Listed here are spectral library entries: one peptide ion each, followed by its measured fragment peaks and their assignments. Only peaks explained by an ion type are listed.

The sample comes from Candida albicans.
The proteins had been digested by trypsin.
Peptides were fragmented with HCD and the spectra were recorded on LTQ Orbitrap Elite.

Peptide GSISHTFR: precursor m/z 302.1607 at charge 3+
110.072 / 83 [H immonium]
112.088 / 7 [R-NH3 immonium]
117.067 / 35 [a2]
120.082 / 44 [F immonium]
127.051 / 3 [b2-H2O]
145.061 / 17 [b2]
158.093 / 13 [y1-NH3]
173.129 / 80 [int(SI-CO)]
175.120 / 60 [y1]
183.114 / 8 [int(SI-H2O)]
197.104 / 19 [int(SH-CO)]
201.124 / 8 [int(SI)]
203.119 / 2 [y3-H2O(2+)]
207.089 / 8 [int(SH-H2O)]
221.129 / 14 [int(TF-CO)]
225.099 / 63 [int(SH)]
231.114 / 2 [int(TF-H2O)]
239.115 / 7 [int(HT)]
249.124 / 5 [int(TF)]
271.647 / 40 [y4-H2O(2+)]
280.652 / 54 [y4(2+)]
305.162 / 7 [y2-NH3]
308.136 / 4 [int(SHT-H2O)]
315.163 / 44 [y5-H2O(2+)]
322.189 / 27 [y2]
324.168 / 55 [y5(2+)]
326.148 / 8 [int(SHT)]
380.710 / 5 [y6(2+)]
405.226 / 7 [y3-H2O]
406.210 / 5 [y3-NH3]
423.237 / 100 [y3]
542.285 / 4 [y4-H2O]
543.275 / 3 [y4-NH3]
560.297 / 24 [y4]
629.319 / 7 [y5-H2O]
630.308 / 4 [y5-NH3]
647.329 / 45 [y5]
Probability correct: 0.99

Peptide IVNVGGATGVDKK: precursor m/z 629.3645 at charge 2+
129.103 / 100 [y1-H2O]
130.087 / 16 [y1-NH3]
147.114 / 31 [y1]
185.166 / 50 [a2]
213.161 / 30 [b2]
214.120 / 22 [int(VGG)]
240.136 / 5 [int(TGV-H2O)]
258.146 / 6 [int(TGV)]
275.209 / 17 [y2]
313.190 / 3 [int(VNV)]
327.204 / 41 [b3]
390.238 / 6 [y3]
466.274 / 4 [b5-NH3]
523.292 / 8 [y11(2+)]
546.333 / 4 [y5]
611.362 / 8 [b7]
647.374 / 7 [y6]
775.433 / 12 [y8]
832.457 / 53 [y9]
931.523 / 13 [y10]
1028.543 / 7 [y11-NH3]
1045.570 / 25 [y11]
Probability correct: 0.99

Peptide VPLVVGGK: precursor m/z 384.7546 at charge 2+
101.108 / 2 [K immonium]
129.103 / 35 [y1-H2O]
130.087 / 17 [y1-NH3]
147.114 / 24 [y1]
169.134 / 20 [a2]
171.150 / 9 [int(VV-CO)]
183.150 / 62 [int(PL-CO)]
185.166 / 6 [int(LV-CO)]
186.125 / 4 [y2-H2O]
197.130 / 14 [b2]
199.146 / 4 [int(VV)]
204.135 / 12 [y2]
211.145 / 45 [int(PL)]
213.161 / 8 [int(LV)]
243.147 / 3 [y3-H2O]
261.157 / 50 [y3]
310.214 / 25 [b3]
313.188 / 2 [int(VVGG)]
335.220 / 100 [y7(2+)]
342.214 / 2 [y4-H2O]
360.226 / 55 [y4]
381.289 / 3 [a4]
409.284 / 5 [b4]
459.295 / 69 [y5]
466.306 / 3 [int(PLVVG)]
572.380 / 56 [y6]
669.434 / 33 [y7]
Probability correct: 0.99

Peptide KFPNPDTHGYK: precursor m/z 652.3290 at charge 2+
101.108 / 3 [a1]
110.072 / 12 [H immonium]
120.082 / 43 [F immonium]
129.103 / 100 [y1-H2O]
130.087 / 13 [y1-NH3]
136.077 / 12 [Y immonium]
147.114 / 25 [y1]
259.145 / 3 [b2-NH3]
276.175 / 6 [b2]
310.178 / 13 [y2]
341.169 / 5 [b6-H2O(2+)]
367.200 / 6 [y3]
504.257 / 7 [y4]
506.235 / 4 [y9-NH3(2+)]
514.749 / 9 [y9(2+)]
588.283 / 3 [y10(2+)]
605.311 / 8 [y5]
643.315 / 3 [precursor-H2O(2+)]
643.823 / 3 [precursor-NH3(2+)]
662.291 / 3 [int(PNPDTH)]
681.326 / 2 [b6-H2O]
720.329 / 2 [y6]
817.389 / 25 [y7]
931.427 / 6 [y8]
1028.486 / 31 [y9]
1158.543 / 3 [y10-NH3]
1175.559 / 4 [y10]
Probability correct: 0.99

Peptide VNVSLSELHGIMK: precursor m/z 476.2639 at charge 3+
102.056 / 25 [E immonium]
104.054 / 13 [M immonium]
110.072 / 62 [H immonium]
129.103 / 80 [y1-H2O]
130.087 / 41 [y1-NH3]
147.114 / 63 [y1]
186.125 / 74 [a2]
197.093 / 35 [b2-NH3]
214.120 / 100 [b2]
278.155 / 19 [y2]
308.173 / 20 [int(LHG)]
448.263 / 28 [y4]
457.744 / 15 [y8(2+)]
514.289 / 9 [y9(2+)]
557.804 / 8 [y10(2+)]
585.323 / 30 [y5]
698.408 / 20 [y6]
827.452 / 13 [y7]
914.480 / 57 [y8]
1027.565 / 10 [y9]
1114.595 / 23 [y10]
Probability correct: 0.99

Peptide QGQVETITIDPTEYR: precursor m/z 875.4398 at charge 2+
101.072 / 20 [a1]
102.056 / 3 [E immonium]
136.076 / 7 [Y immonium]
158.093 / 3 [a2]
168.078 / 9 [b2-H2O]
169.062 / 6 [b2-NH3]
171.114 / 3 [int(PT-CO)]
175.120 / 11 [y1]
181.098 / 4 [int(PT-H2O)]
186.088 / 16 [b2]
187.145 / 6 [int(TI-CO)]
199.109 / 5 [int(PT)]
200.140 / 3 [int(QV-CO)]
201.125 / 5 [int(VE-CO)]
213.088 / 3 [int(DP)]
215.140 / 3 [int(TI)]
228.135 / 3 [int(QV)]
229.119 / 8 [int(VE)]
285.157 / 3 [int(GQV)]
296.137 / 11 [b3-H2O]
297.121 / 46 [b3-NH3]
314.147 / 30 [b3]
338.184 / 15 [y2]
357.178 / 3 [int(QVE)]
385.224 / 3 [a4]
395.207 / 7 [b4-H2O]
396.189 / 13 [b4-NH3]
413.218 / 5 [b4]
524.249 / 5 [b5-H2O]
525.236 / 5 [b5-NH3]
625.296 / 3 [b6-H2O]
626.286 / 5 [b6-NH3]
648.305 / 5 [y5-NH3]
665.329 / 100 [y5]
780.356 / 17 [y6]
866.435 / 9 [precursor-H2O(2+)]
893.442 / 11 [y7]
994.490 / 35 [y8]
1067.538 / 4 [b10-H2O]
1107.576 / 13 [y9]
1208.623 / 24 [y10]
1319.656 / 6 [y11-H2O]
1320.657 / 7 [y11-H2O+i]
1337.667 / 23 [y11]
1436.741 / 12 [y12]
Probability correct: 0.99